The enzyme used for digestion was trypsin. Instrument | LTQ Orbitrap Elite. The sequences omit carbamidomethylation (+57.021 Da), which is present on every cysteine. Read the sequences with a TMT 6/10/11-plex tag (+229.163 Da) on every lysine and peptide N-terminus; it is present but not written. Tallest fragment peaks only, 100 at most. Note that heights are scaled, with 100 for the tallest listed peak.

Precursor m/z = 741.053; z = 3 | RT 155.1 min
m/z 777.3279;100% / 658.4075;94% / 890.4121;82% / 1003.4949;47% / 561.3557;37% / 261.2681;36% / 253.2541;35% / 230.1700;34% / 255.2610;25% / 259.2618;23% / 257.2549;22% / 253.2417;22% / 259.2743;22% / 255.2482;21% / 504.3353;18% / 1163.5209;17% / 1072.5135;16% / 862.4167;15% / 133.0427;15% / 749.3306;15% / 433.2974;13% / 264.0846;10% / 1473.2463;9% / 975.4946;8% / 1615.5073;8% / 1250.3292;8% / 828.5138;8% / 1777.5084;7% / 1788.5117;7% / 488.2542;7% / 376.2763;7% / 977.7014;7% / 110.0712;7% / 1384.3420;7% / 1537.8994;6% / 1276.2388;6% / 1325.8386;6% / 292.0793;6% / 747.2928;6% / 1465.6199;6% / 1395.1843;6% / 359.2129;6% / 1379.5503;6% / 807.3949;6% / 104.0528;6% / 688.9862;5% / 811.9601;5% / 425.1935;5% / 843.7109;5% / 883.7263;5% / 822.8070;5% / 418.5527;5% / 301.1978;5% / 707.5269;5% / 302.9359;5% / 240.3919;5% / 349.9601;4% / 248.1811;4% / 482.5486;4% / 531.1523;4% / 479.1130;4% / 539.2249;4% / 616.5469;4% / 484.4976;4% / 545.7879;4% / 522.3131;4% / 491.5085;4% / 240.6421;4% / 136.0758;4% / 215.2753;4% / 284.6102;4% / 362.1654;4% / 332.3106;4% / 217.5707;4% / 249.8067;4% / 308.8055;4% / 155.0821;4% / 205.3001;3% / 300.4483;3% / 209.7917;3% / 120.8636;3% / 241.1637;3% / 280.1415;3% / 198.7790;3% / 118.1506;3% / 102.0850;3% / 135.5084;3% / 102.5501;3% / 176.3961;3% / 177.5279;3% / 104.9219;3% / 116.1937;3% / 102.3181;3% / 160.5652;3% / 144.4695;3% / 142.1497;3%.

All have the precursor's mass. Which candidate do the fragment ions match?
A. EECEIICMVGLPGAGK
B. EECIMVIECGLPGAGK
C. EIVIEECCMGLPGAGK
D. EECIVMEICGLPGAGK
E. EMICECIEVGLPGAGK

The answer is A.

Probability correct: 99%
Matched peaks:
imm. M	104.0528
imm. C(cam)	133.0427
internal PG	155.0821
cleaved tag	230.1700
internal CM-CO	264.0846
internal CM	292.0793
b_1	359.2129
y_1	376.2763
y_2	433.2974
b_2	488.2542
y_3	504.3353
y_4	561.3557
y_5	658.4075
a_4	749.3306
b_4	777.3279
y_7	828.5138
a_5	862.4167
b_5	890.4121
a_6	975.4946
b_6	1003.4949
b_7	1163.5209